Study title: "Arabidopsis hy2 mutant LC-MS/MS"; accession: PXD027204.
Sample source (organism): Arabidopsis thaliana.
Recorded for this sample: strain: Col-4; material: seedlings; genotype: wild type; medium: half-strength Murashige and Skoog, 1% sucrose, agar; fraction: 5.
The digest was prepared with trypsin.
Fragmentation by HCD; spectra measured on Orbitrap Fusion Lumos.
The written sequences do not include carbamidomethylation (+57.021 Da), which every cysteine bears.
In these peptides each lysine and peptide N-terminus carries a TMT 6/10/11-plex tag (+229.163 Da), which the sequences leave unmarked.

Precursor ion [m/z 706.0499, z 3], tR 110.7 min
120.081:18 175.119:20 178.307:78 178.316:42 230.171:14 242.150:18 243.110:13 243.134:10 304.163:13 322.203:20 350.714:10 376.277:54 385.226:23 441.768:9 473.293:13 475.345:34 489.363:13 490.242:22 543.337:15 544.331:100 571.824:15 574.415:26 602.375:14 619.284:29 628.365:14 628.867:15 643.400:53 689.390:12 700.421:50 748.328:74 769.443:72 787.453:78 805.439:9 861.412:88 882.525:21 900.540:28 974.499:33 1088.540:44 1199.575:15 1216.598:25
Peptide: ATAAVGSLQNLIEEWER, probability 0.99
Modifications: only the fixed ones
Molecular formula: C90[13C]4H151N24[15N]O30
Monoisotopic mass: 2115.1163 Da
Precursor mass error: +5.5 ppm
Bond coverage: 14 of 16
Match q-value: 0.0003
Observed mass: 2115.128 Da
Residues the ladder does not order: A1-A3
Ion assignments:
175.119,y_1
230.171,intact tag
242.150,internal LQ
243.110,internal QN
243.134,internal IE
304.163,y_2
473.293,b_3
490.242,y_3
544.331,b_4
619.284,y_4
643.400,b_5
700.421,b_6
748.328,y_5
769.443,b_7-H2O
787.453,b_7
861.412,y_6
882.525,b_8-H2O
900.540,b_8
974.499,y_7
1088.540,y_8
1199.575,y_9-NH3
1216.598,y_9